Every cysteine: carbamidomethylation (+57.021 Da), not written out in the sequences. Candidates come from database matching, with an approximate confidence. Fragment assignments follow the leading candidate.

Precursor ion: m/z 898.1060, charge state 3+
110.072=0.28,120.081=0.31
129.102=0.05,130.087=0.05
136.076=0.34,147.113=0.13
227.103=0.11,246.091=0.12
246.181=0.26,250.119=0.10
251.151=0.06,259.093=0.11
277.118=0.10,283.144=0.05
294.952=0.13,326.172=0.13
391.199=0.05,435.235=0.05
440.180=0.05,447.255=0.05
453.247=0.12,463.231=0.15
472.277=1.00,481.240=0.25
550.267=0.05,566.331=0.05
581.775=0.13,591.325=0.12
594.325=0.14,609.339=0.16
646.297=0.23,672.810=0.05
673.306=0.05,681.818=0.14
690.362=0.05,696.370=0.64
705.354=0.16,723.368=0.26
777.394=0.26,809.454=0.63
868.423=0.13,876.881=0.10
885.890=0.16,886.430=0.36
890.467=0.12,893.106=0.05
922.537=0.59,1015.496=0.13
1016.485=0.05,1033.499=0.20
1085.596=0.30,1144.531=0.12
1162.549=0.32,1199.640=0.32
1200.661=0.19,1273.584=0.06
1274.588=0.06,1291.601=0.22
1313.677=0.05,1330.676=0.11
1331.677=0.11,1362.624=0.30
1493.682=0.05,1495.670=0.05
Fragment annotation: 147.113 [y1+], 246.181 [y2+], 472.277 [y4+], 609.339 [y5+], 696.370 [y6+], 809.454 [y7+], 922.537 [y8+], 1085.596 [y9+], 1199.640 [y10+], 1330.676 [y11+], 481.240 [b4+], 594.325 [b5+], 723.368 [b6+], 886.430 [b7+], 1033.499 [b8+], 1162.549 [b9+], 581.775 [b9++], 646.297 [b10++], 1362.624 [b11+], 681.818 [b11++], 885.890 [b14++], 129.102 [y1-H2O+], 130.087 [y1-NH3+], 591.325 [y5-H2O+], 326.172 [b3-H2O+], 463.231 [b4-H2O+], 705.354 [b6-H2O+], 868.423 [b7-H2O+], 1015.496 [b8-H2O+], 1144.531 [b9-H2O+], 672.810 [b11-H2O++], 876.881 [b14-H2O++], 453.247 [a4+], 566.331 [a5+], 227.103 [internal PE], 246.091 [internal MN], 251.151 [internal LH], 259.093 [internal EE], 277.118 [internal FE], 391.199 [internal NYL], 435.235 [internal LSHP], 440.180 [internal EYF], 110.072 [H immonium], 120.081 [F immonium], 136.076 [Y immonium], 673.306 [b11-H2O++ M+1], 1331.677 [y11+ M+1]
Proposed peptide: ETLHLEYFEEAMNYLLSHPEVK
How sure: confident
Modifications: none
Calculated monoisotopic mass: 2691.2891 Da
Precursor error: +2.6 ppm
Neutral mass: 2691.296 Da
Residues whose order the peaks leave open: E1-H4, P19-E20

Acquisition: The analysed material came from Homo sapiens. These are HCD spectra.